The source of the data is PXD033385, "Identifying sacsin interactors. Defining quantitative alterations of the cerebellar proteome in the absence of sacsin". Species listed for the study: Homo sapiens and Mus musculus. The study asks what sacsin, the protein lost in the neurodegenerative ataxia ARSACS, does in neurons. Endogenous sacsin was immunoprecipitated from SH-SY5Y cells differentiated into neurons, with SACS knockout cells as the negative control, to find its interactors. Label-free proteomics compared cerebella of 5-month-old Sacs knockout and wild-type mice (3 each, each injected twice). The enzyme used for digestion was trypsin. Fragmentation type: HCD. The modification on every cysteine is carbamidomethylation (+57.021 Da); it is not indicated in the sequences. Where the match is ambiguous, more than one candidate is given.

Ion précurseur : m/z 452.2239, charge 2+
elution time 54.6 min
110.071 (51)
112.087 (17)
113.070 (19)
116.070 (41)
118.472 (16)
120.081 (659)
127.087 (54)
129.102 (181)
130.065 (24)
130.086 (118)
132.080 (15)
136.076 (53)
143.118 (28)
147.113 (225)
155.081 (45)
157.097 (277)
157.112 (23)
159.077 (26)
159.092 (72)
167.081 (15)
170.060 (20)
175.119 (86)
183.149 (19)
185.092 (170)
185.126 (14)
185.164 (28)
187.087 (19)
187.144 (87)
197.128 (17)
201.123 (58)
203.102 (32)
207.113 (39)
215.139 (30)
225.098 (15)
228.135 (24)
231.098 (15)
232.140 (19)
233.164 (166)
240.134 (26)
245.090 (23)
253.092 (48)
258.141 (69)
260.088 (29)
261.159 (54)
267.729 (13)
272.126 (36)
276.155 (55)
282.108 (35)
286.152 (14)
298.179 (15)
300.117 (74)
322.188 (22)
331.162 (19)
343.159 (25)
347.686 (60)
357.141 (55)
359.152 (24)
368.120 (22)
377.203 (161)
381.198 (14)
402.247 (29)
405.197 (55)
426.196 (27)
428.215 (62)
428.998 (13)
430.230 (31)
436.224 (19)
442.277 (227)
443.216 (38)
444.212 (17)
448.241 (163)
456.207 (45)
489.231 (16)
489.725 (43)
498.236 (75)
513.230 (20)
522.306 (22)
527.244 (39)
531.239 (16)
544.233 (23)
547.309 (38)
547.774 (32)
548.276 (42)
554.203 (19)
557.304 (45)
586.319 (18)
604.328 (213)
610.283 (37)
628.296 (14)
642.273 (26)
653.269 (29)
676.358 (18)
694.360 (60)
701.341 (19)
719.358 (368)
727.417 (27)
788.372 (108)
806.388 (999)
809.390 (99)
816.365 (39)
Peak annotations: 147.113 y1 +K | 276.155 y2 +E | 377.203 y3 +T | 448.241 y4 +A | 547.309 y5 +V | 604.328 y6 +G | 719.358 y7 +D | 806.388 y8 +S | 185.092 b2 +PS | 300.117 b3 +D | 357.141 b4 +G | 456.207 b5 +V | 527.244 b6 +A | 628.296 b7 +T | 129.102 y1-H2O | 130.086 y1-NH3 | 258.141 y2-H2O | 430.230 y4-H2O | 586.319 y6-H2O | 701.341 y7-H2O | 788.372 y8-H2O | 167.081 b2-H2O | 282.108 b3-H2O | 610.283 b7-H2O | 157.097 a2 | 272.126 a3 | 428.215 a5 | 443.216 parent-H2O 2+ | 203.102 internal-TE-CO | 228.135 internal-GVA | 231.098 internal-TE | 260.088 internal-SDG | 343.159 internal-DGVA
Possible peptides: {"PSDGVATEK": "confident"}
PTMs: none; Formula: C37H62N10O16; Calculated monoisotopic mass: 902.4345 Da; Mass error: -1.4 ppm; Intensity explained: 55%; Bond coverage: 8 of 8; Neutral mass: 902.433 Da; Termini: one end was not made by the enzyme; Residues whose order the peaks leave open: none